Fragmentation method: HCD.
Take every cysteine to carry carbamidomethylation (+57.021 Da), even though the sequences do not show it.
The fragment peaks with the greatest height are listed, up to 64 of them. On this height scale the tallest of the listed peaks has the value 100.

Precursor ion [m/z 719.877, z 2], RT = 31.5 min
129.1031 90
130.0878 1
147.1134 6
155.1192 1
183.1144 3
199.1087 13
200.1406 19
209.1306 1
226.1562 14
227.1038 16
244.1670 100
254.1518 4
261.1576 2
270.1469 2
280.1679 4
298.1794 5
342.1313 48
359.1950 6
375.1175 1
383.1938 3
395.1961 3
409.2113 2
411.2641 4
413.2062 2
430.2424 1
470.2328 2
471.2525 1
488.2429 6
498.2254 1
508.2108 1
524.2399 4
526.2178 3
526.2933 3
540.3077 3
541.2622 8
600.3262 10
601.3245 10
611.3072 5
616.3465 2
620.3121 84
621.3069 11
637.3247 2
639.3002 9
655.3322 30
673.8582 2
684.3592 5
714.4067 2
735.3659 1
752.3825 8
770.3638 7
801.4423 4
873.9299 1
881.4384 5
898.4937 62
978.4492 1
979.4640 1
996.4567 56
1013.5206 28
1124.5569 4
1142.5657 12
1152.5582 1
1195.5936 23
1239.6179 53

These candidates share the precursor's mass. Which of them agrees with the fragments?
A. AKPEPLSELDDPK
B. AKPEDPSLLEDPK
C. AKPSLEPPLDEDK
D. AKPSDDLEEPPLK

Choose B, AKPEDPSLLEDPK. Matched b and y ions by option: 10 for A, 16 for B, 6 for C and 6 for D.

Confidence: very strong, 99%
Ion assignments: y1-H2O 129.1031, y1-NH3 130.0878, y1 147.1134, b2-NH3 183.1144, internal PE-CO 199.1087, b2 200.1406, y2-H2O 226.1562, internal PE 227.1038, y2 244.1670, b3-NH3 280.1679, internal PSL 298.1794, internal PED 342.1313, y3 359.1950, b4-NH3 409.2113, internal PSLL 411.2641, internal DPSL 413.2062, y4 488.2429, b5-NH3 524.2399, internal PEDPS 526.2178, internal PSLLE 540.3077, b5 541.2622, y5 601.3245, y11-H2O(2+) 611.3072, y11(2+) 620.3121, internal PEDPSL 639.3002, internal PSLLED 655.3322, y12(2+) 684.3592, y6 714.4067, y7 801.4423, y8 898.4937, y9 1013.5206, y10-H2O 1124.5569, y10 1142.5657, b11 1195.5936, y11 1239.6179